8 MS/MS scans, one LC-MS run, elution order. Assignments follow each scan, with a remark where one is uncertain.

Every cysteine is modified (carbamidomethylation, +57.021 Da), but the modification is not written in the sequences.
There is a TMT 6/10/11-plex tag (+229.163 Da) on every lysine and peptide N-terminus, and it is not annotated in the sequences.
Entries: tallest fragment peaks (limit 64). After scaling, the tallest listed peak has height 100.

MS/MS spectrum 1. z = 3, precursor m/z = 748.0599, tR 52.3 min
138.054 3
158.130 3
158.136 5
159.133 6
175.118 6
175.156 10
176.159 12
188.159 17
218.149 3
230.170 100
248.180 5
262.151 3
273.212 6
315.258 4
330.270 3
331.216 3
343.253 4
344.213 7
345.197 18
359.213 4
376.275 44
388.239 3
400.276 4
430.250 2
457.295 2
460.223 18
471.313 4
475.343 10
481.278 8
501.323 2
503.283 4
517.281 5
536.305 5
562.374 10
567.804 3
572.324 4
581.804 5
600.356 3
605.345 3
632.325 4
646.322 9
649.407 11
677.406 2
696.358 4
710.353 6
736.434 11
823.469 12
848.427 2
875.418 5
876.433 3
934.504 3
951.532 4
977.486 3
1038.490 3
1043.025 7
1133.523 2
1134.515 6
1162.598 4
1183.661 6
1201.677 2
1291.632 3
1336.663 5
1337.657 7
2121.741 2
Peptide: N(+0.98)DKSEEEQSSSSVK (98%)
Mods: deamidation on N1
Intensity explained: 57%
Species: Homo sapiens
Peak identities:
138.054 3 n/a
158.130 3 n/a
158.136 5 n/a
159.133 6 n/a
175.118 6 n/a
175.156 10 n/a
176.159 12 n/a
188.159 17 n/a
218.149 3 n/a
230.170 100 intact tag
248.180 5 n/a
262.151 3 n/a
273.212 6 n/a
315.258 4 n/a
330.270 3 n/a
331.216 3 n/a
343.253 4 n/a
344.213 7 n/a
345.197 18 b1
359.213 4 n/a
376.275 44 y1
388.239 3 n/a
400.276 4 n/a
430.250 2 n/a
457.295 2 n/a
460.223 18 b2
471.313 4 n/a
475.343 10 y2
481.278 8 n/a
501.323 2 n/a
503.283 4 n/a
517.281 5 b5(2+)
536.305 5 n/a
562.374 10 y3
567.804 3 n/a
572.324 4 n/a
581.804 5 b6(2+)
600.356 3 n/a
605.345 3 n/a
632.325 4 n/a
646.322 9 b7(2+)
649.407 11 y4
677.406 2 n/a
696.358 4 n/a
710.353 6 b8(2+)
736.434 11 y5
823.469 12 y6
848.427 2 n/a
875.418 5 b12-18(2+)
876.433 3 n/a
934.504 3 y7-17
951.532 4 y7
977.486 3 n/a
1038.490 3 n/a
1043.025 7 n/a
1133.523 2 n/a
1134.515 6 n/a
1162.598 4 b6
1183.661 6 n/a
1201.677 2 n/a
1291.632 3 b7
1336.663 5 n/a
1337.657 7 n/a
2121.741 2 n/a

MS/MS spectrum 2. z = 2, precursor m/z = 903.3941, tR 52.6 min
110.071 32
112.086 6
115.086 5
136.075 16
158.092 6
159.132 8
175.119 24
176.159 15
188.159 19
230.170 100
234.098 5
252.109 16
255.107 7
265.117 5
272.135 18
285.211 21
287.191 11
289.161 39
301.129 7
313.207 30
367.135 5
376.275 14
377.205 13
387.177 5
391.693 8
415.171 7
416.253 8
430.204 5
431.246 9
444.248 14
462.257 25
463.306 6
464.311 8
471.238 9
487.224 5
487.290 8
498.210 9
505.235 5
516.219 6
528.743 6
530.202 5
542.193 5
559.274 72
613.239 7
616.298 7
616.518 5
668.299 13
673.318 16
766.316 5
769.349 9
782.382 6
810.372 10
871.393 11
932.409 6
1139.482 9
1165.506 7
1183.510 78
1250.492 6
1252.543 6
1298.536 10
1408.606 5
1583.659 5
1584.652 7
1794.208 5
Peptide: M(+15.99)MN(+0.98)GGHYTYSENR (98%)
Mods: oxidation on M1 and deamidation on N3
Intensity explained: 62%
Species: Homo sapiens
Peak identities:
110.071 32 imm(H)
112.086 6 imm(R-17)
115.086 5 n/a
136.075 16 imm(Y)
158.092 6 y1-17
159.132 8 n/a
175.119 24 y1
176.159 15 n/a
188.159 19 n/a
230.170 100 intact tag
234.098 5 n/a
252.109 16 int. GGH
255.107 7 n/a
265.117 5 n/a
272.135 18 y2-17
285.211 21 n/a
287.191 11 n/a
289.161 39 y2
301.129 7 n/a
313.207 30 n/a
367.135 5 int. N(+0.98)GGH
376.275 14 n/a
377.205 13 b1
387.177 5 n/a
391.693 8 n/a
415.171 7 int. GGHY
416.253 8 n/a
430.204 5 n/a
431.246 9 n/a
444.248 14 b2-64
462.257 25 n/a
463.306 6 n/a
464.311 8 n/a
471.238 9 n/a
487.224 5 y4-18
487.290 8 n/a
498.210 9 n/a
505.235 5 y4
516.219 6 n/a
528.743 6 n/a
530.202 5 n/a
542.193 5 n/a
559.274 72 b3-64
613.239 7 n/a
616.298 7 b4-64
616.518 5 n/a
668.299 13 y5
673.318 16 b5-64
766.316 5 n/a
769.349 9 y6
782.382 6 n/a
810.372 10 b6-64
871.393 11 p-64(2+)
932.409 6 y7
1139.482 9 n/a
1165.506 7 y10-18
1183.510 78 y10
1250.492 6 n/a
1252.543 6 n/a
1298.536 10 y11
1408.606 5 n/a
1583.659 5 n/a
1584.652 7 n/a
1794.208 5 n/a

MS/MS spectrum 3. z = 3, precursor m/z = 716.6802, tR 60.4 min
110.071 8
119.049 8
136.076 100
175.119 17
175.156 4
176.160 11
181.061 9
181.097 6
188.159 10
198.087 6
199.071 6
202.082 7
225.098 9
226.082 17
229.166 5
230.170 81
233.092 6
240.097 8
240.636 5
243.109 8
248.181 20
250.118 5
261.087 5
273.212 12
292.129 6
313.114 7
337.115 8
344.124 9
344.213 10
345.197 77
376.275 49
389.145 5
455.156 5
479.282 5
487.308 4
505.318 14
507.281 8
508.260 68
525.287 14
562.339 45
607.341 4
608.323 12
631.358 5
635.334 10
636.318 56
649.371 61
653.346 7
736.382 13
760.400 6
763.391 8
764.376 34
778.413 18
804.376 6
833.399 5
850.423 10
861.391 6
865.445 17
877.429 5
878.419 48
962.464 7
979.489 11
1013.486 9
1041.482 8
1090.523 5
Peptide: N(+0.98)YQQNYQNSESGEK (95%)
Mods: deamidation on N1
Intensity explained: 73%
Species: Homo sapiens
Peak identities:
110.071 8 n/a
119.049 8 n/a
136.076 100 imm(Y)
175.119 17 n/a
175.156 4 n/a
176.160 11 n/a
181.061 9 n/a
181.097 6 n/a
188.159 10 n/a
198.087 6 n/a
199.071 6 n/a
202.082 7 int. NS
225.098 9 n/a
226.082 17 n/a
229.166 5 n/a
230.170 81 intact tag
233.092 6 n/a
240.097 8 n/a
240.636 5 n/a
243.109 8 int. QN
248.181 20 n/a
250.118 5 n/a
261.087 5 n/a
273.212 12 n/a
292.129 6 int. YQ
313.114 7 n/a
337.115 8 n/a
344.124 9 n/a
344.213 10 n/a
345.197 77 b1
376.275 49 y1
389.145 5 n/a
455.156 5 n/a
479.282 5 n/a
487.308 4 y2-18
505.318 14 y2
507.281 8 n/a
508.260 68 b2
525.287 14 n/a
562.339 45 y3
607.341 4 n/a
608.323 12 a3
631.358 5 y4-18
635.334 10 n/a
636.318 56 b3
649.371 61 y4
653.346 7 n/a
736.382 13 a4
760.400 6 y5-18
763.391 8 n/a
764.376 34 b4
778.413 18 y5
804.376 6 n/a
833.399 5 n/a
850.423 10 a5
861.391 6 b5-17
865.445 17 y6
877.429 5 n/a
878.419 48 b5
962.464 7 y7-17
979.489 11 y7
1013.486 9 a6
1041.482 8 b6
1090.523 5 y8-17

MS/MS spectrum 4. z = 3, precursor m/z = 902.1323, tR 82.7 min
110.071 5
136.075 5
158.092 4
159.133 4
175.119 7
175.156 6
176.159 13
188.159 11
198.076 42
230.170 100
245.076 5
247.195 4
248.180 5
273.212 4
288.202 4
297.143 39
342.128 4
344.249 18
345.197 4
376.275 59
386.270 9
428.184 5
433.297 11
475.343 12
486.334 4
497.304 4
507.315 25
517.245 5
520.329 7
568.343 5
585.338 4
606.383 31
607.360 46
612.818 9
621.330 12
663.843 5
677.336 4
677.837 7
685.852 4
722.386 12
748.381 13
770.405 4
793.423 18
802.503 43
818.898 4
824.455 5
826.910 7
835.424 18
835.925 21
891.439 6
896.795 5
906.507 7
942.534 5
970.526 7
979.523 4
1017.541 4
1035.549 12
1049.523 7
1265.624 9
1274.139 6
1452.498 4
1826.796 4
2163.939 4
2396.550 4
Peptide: RQAQQERDELADEIAN(+0.98)SSGK (99%)
Mods: deamidation on N16
Intensity explained: 52%
Species: Homo sapiens
Peak identities:
110.071 5 n/a
136.075 5 n/a
158.092 4 n/a
159.133 4 n/a
175.119 7 n/a
175.156 6 n/a
176.159 13 n/a
188.159 11 n/a
198.076 42 n/a
230.170 100 intact tag
245.076 5 n/a
247.195 4 n/a
248.180 5 n/a
273.212 4 n/a
288.202 4 n/a
297.143 39 n/a
342.128 4 n/a
344.249 18 n/a
345.197 4 n/a
376.275 59 y1
386.270 9 b1
428.184 5 n/a
433.297 11 y2
475.343 12 n/a
486.334 4 a2
497.304 4 b2-17
507.315 25 n/a
517.245 5 n/a
520.329 7 y3
568.343 5 b3-17
585.338 4 n/a
606.383 31 n/a
607.360 46 y4
612.818 9 b8-17(2+)
621.330 12 b8(2+)
663.843 5 n/a
677.336 4 b9-17(2+)
677.837 7 b9-17(2+) isotope
685.852 4 b9(2+)
722.386 12 y5
748.381 13 n/a
770.405 4 n/a
793.423 18 y6
802.503 43 n/a
818.898 4 n/a
824.455 5 b5-17
826.910 7 b12-17(2+)
835.424 18 b12(2+)
835.925 21 b12(2+) isotope
891.439 6 b13-17(2+)
896.795 5 n/a
906.507 7 y7
942.534 5 a6
970.526 7 b6
979.523 4 n/a
1017.541 4 y8-18
1035.549 12 y8
1049.523 7 b16(2+)
1265.624 9 n/a
1274.139 6 n/a
1452.498 4 n/a
1826.796 4 n/a
2163.939 4 n/a
2396.550 4 n/a

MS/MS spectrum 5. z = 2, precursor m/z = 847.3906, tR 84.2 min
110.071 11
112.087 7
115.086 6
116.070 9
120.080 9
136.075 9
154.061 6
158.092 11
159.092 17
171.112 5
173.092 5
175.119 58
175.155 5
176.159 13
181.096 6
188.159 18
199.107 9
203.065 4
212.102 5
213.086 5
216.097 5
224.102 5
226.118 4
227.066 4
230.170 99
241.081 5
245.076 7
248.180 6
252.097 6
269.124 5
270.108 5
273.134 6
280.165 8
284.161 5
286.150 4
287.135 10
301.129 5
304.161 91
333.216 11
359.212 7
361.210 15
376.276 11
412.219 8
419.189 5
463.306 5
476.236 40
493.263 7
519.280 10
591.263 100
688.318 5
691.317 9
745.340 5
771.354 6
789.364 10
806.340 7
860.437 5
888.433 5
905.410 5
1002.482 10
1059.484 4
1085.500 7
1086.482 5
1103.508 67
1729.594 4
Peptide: MDDPTVNWSN(+0.98)ER (99%)
Mods: deamidation on N10
Intensity explained: 76%
Species: Homo sapiens
Peak identities:
110.071 11 n/a
112.087 7 imm(R-17)
115.086 6 n/a
116.070 9 n/a
120.080 9 n/a
136.075 9 n/a
154.061 6 n/a
158.092 11 y1-17
159.092 17 imm(W)
171.112 5 int. PT-28
173.092 5 n/a
175.119 58 y1
175.155 5 n/a
176.159 13 n/a
181.096 6 int. PT-18
188.159 18 n/a
199.107 9 int. PT
203.065 4 int. SN(+0.98)
212.102 5 n/a
213.086 5 int. DP
216.097 5 n/a
224.102 5 n/a
226.118 4 n/a
227.066 4 int. N(+0.98)E-18
230.170 99 intact tag
241.081 5 n/a
245.076 7 int. N(+0.98)E
248.180 6 n/a
252.097 6 n/a
269.124 5 n/a
270.108 5 n/a
273.134 6 int. NW-28
280.165 8 n/a
284.161 5 n/a
286.150 4 y2-18
287.135 10 y2-17
301.129 5 int. NW
304.161 91 y2
333.216 11 a1
359.212 7 n/a
361.210 15 b1
376.276 11 n/a
412.219 8 int. PTVN
419.189 5 y3
463.306 5 n/a
476.236 40 b2
493.263 7 n/a
519.280 10 n/a
591.263 100 b3
688.318 5 b4
691.317 9 n/a
745.340 5 n/a
771.354 6 b5-18
789.364 10 b5
806.340 7 y6
860.437 5 a6
888.433 5 b6
905.410 5 y7
1002.482 10 b7
1059.484 4 n/a
1085.500 7 y9-18
1086.482 5 y9-17
1103.508 67 y9
1729.594 4 n/a

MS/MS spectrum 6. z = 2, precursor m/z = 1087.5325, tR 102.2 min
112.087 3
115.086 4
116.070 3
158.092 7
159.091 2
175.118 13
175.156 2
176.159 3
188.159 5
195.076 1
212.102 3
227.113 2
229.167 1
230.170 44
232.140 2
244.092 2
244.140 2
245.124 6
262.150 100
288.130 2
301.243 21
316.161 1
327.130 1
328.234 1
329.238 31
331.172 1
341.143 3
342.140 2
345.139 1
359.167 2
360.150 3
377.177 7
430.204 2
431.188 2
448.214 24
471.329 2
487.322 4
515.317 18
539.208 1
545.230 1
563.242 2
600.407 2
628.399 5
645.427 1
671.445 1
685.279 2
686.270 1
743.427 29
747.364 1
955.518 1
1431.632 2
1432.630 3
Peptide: VWLDPNETNEIAN(+0.98)AN(+0.98)SR (98%)
Mods: deamidation on N13 and deamidation on N15
Intensity explained: 90%
Species: Homo sapiens
Peak identities:
112.087 3 imm(R-17)
115.086 4 n/a
116.070 3 n/a
158.092 7 y1-17
159.091 2 imm(W)
175.118 13 y1
175.156 2 n/a
176.159 3 n/a
188.159 5 n/a
195.076 1 n/a
212.102 3 int. PN
227.113 2 n/a
229.167 1 n/a
230.170 44 intact tag
232.140 2 n/a
244.092 2 int. NE
244.140 2 y2-18
245.124 6 y2-17
262.150 100 y2
288.130 2 n/a
301.243 21 a1
316.161 1 n/a
327.130 1 int. DPN
328.234 1 n/a
329.238 31 b1
331.172 1 n/a
341.143 3 int. PNE
342.140 2 n/a
345.139 1 int. NET
359.167 2 y3-18
360.150 3 y3-17
377.177 7 y3
430.204 2 y4-18
431.188 2 y4-17
448.214 24 y4
471.329 2 n/a
487.322 4 a2
515.317 18 b2
539.208 1 n/a
545.230 1 y5-18
563.242 2 y5
600.407 2 a3
628.399 5 b3
645.427 1 n/a
671.445 1 n/a
685.279 2 int. PNETNE
686.270 1 n/a
743.427 29 b4
747.364 1 y7
955.518 1 n/a
1431.632 2 y13
1432.630 3 y13 isotope

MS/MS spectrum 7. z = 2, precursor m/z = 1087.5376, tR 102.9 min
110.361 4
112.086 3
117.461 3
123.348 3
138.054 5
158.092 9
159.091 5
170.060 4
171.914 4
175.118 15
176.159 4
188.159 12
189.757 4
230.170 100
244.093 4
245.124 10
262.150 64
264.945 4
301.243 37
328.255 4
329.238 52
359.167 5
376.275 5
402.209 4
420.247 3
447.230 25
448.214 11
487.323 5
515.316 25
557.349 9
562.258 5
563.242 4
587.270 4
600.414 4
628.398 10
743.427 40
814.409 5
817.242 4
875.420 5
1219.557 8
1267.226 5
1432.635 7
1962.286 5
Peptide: VWLDPNETNEIAN(+0.98)ANSR picked at isotope +1 (55%); else VWLDPN(+0.98)ETNEIANAN(+0.98)SR (25%); else VWLDPN(+0.98)ETNEIAN(+0.98)ANSR (5%)
Species: Homo sapiens
Peak identities for the first candidate:
110.361 4 n/a
112.086 3 imm(R-17)
117.461 3 n/a
123.348 3 n/a
138.054 5 n/a
158.092 9 y1-17
159.091 5 imm(W)
170.060 4 n/a
171.914 4 n/a
175.118 15 y1
176.159 4 n/a
188.159 12 n/a
189.757 4 n/a
230.170 100 intact tag
244.093 4 int. NE
245.124 10 y2-17
262.150 64 y2
264.945 4 n/a
301.243 37 a1
328.255 4 n/a
329.238 52 b1
359.167 5 y3-17
376.275 5 n/a
402.209 4 n/a
420.247 3 n/a
447.230 25 y4
448.214 11 n/a
487.323 5 a2
515.316 25 b2
557.349 9 n/a
562.258 5 y5
563.242 4 n/a
587.270 4 n/a
600.414 4 n/a
628.398 10 b3
743.427 40 b4
814.409 5 n/a
817.242 4 n/a
875.420 5 y8
1219.557 8 y11
1267.226 5 n/a
1432.635 7 n/a
1962.286 5 n/a

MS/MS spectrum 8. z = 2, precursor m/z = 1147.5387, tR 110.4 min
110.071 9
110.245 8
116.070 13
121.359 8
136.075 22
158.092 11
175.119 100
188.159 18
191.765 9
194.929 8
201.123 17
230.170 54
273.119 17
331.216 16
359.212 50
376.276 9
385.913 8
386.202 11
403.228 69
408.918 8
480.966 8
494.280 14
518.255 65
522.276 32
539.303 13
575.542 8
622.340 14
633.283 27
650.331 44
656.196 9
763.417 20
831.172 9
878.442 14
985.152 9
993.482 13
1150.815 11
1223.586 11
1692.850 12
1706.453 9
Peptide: EYQLN(+0.98)DSAAYYLN(+0.98)DLDR (99%)
Mods: deamidation on N5 and deamidation on N13
Intensity explained: 72%
Peak identities:
110.071 9 n/a
110.245 8 n/a
116.070 13 n/a
121.359 8 n/a
136.075 22 imm(Y)
158.092 11 y1-17
175.119 100 y1
188.159 18 n/a
191.765 9 n/a
194.929 8 n/a
201.123 17 n/a
230.170 54 intact tag
273.119 17 y2-17
331.216 16 a1
359.212 50 b1
376.276 9 n/a
385.913 8 n/a
386.202 11 y3-17
403.228 69 y3
408.918 8 n/a
480.966 8 n/a
494.280 14 a2
518.255 65 y4
522.276 32 b2
539.303 13 n/a
575.542 8 n/a
622.340 14 a3
633.283 27 y5
650.331 44 b3
656.196 9 n/a
763.417 20 b4
831.172 9 n/a
878.442 14 b5
985.152 9 n/a
993.482 13 n/a
1150.815 11 n/a
1223.586 11 n/a
1692.850 12 n/a
1706.453 9 n/a

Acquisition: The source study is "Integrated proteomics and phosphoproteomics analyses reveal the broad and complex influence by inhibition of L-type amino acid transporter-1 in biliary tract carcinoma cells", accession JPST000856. The sample originates from Homo sapiens. The sample: strain: KKU-100; material: biliary tract cancer cells; extract: whole proteome. Cleavage enzyme: trypsin. What were the spectra measured on? Q Exactive.